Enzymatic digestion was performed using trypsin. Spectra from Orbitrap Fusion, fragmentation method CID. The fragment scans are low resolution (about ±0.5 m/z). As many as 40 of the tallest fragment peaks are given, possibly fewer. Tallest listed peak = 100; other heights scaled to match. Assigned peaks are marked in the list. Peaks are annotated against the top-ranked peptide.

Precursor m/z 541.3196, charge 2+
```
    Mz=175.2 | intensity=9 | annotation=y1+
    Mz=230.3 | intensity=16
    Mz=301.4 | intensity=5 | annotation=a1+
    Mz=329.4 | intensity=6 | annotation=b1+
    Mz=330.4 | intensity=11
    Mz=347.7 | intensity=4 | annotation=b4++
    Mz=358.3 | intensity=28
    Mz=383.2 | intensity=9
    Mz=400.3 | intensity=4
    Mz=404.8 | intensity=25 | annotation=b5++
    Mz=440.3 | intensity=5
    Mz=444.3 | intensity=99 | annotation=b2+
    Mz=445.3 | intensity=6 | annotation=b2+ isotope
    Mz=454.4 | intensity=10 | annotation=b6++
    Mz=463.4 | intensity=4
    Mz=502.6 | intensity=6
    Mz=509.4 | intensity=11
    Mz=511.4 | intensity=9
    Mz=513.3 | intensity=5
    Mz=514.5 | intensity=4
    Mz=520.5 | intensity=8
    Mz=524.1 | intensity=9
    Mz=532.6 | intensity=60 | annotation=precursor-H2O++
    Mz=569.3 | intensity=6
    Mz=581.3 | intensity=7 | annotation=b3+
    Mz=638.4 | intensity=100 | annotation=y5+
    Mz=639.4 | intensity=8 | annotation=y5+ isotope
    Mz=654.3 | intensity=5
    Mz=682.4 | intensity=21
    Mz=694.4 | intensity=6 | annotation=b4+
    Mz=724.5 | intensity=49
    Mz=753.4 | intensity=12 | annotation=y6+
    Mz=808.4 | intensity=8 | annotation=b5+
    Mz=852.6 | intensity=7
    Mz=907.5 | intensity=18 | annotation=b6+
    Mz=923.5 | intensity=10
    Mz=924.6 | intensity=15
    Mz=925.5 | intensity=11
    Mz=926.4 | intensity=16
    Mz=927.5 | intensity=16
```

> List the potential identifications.
1. [+229.1629]-VDHLNVR (95%)

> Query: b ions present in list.
b1, b2, b3, b4, b5 and b6.

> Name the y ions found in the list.
y1, y5 and y6.